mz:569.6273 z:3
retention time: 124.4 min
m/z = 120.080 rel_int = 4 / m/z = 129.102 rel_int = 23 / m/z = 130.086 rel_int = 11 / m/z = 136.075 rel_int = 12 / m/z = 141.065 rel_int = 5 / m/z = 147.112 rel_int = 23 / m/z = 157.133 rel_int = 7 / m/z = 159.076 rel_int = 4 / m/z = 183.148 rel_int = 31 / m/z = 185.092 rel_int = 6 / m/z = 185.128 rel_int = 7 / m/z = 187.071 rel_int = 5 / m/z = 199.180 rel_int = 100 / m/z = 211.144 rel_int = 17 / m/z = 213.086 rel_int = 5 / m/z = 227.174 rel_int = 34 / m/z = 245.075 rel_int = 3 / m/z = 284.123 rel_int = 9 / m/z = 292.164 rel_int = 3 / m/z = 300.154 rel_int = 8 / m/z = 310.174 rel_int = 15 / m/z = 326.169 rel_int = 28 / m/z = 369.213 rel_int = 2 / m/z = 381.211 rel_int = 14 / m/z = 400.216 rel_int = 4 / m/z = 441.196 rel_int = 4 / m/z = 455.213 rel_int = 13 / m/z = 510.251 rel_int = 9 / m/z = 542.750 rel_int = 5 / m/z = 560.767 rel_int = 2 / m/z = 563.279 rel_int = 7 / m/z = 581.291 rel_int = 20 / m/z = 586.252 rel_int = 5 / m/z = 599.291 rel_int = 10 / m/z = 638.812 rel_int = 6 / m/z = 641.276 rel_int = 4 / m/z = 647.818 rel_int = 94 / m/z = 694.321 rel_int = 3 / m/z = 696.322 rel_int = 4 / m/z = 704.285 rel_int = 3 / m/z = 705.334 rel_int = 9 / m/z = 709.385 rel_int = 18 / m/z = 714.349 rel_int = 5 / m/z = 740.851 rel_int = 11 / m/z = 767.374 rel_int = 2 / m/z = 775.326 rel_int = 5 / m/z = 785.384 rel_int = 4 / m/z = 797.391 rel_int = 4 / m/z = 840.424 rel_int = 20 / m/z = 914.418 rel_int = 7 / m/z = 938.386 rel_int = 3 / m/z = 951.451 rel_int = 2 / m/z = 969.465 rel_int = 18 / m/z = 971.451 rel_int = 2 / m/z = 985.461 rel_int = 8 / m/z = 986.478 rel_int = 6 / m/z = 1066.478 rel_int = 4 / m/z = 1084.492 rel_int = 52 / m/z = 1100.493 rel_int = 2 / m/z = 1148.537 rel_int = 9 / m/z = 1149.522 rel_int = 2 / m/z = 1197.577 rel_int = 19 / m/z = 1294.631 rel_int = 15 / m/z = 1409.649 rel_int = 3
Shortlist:
1. ILADPLDEMKAEAYK | 0.99
Chemical formula: C76H123N17O25S; Intensity explained: 91%; Bond coverage: 14 of 14; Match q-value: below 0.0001; Order not shown by the fragments: none
Peaks accounted for:
  199.180 a2
  647.818 y11^2
  1084.492 y9
  227.174 b2
  183.148 internal PL-28
  326.169 internal DPL
  147.112 y1
  129.102 y1-18
  581.291 y5
  840.424 y7
  1197.577 y10
  709.385 y6
  969.465 y8
  211.144 internal PL
  310.174 y2
  1294.631 y11
  381.211 y3
  455.213 internal PLDE
  136.075 Imm-Y
  130.086 y1-17
  740.851 y13^2
  599.291 y10^2
  705.334 y12^2
  284.123 internal ADP
  510.251 y4
  300.154 internal LAD
  157.133 internal LA-28
  185.128 internal LA
  563.279 y5-18
  638.812 y11-18^2
  185.092 internal DP-28
  542.750 y9^2
  213.086 internal DP
  586.252 internal PLDEM
  714.349 internal PLDEMK
  187.071 internal AD
  797.391 y14^2
  159.076 internal AD-28
  441.196 internal DPLD
  400.216 internal KAEA
  1066.478 y9-18
  696.322 y12-18^2
  292.164 y2-18
  1409.649 y12
  245.075 internal DE
  951.451 y8-18

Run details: The study covers Macaca mulatta and Rattus norvegicus. Sample details: material: dorsolateral prefrontal cortex; time: 25.3 years of age; age group: aged; extract: heat-stable fraction, total lysate (unenriched). The peptides come from proteins digested with trypsin. Tandem mass spectra were obtained on Q Exactive.